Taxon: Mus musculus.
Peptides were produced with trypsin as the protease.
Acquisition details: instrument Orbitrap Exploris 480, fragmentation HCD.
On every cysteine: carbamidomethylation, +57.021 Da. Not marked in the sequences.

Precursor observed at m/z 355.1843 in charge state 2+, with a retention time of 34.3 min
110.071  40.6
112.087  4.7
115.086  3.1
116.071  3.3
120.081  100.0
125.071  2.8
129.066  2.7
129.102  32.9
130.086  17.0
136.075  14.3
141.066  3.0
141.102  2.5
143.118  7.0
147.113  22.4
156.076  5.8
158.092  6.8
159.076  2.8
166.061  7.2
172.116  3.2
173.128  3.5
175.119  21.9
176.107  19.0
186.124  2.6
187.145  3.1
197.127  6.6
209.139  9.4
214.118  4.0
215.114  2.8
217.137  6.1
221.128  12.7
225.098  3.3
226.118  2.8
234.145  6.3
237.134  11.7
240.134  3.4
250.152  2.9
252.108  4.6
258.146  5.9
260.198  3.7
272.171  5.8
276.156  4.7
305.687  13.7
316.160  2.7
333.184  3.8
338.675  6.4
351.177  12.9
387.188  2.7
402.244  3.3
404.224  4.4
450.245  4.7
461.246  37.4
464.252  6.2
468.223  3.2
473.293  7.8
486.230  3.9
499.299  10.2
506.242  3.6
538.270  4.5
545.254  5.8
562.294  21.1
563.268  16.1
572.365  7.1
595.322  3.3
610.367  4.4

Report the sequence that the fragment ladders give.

The precursor at m/z 355.1843, charge 2+, has a neutral mass of 708.354 Da.

Beginning at water plus a proton (19.018), read the y ions from the C-terminus:
y1 175.119: +156.101 = R
y3 333.184: +158.065 = a gap that could be A + S, or G + T
y4 404.224: +71.040 = A
y5 461.246: +57.022 = G
y6 562.294: +101.048 = T
Final y -> MH+: 147.07 = F

Result: FTGA<gap 158.065>R, incomplete where a mass is shown.

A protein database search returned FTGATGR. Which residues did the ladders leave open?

158.065 Da is TG, whose residues add up to 158.069.
Peptide mass: 708.355 Da (calculated).

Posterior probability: 99%
Fragment assignments: 112.087 [immonium R-17], 120.081 [immonium F], 158.092 [y1-17], 175.119 [y1], 215.114 [y2-17], 221.128 [a2], 316.160 [y3-17], 333.184 [y3], 404.224 [y4], 461.246 [y5], 562.294 [y6]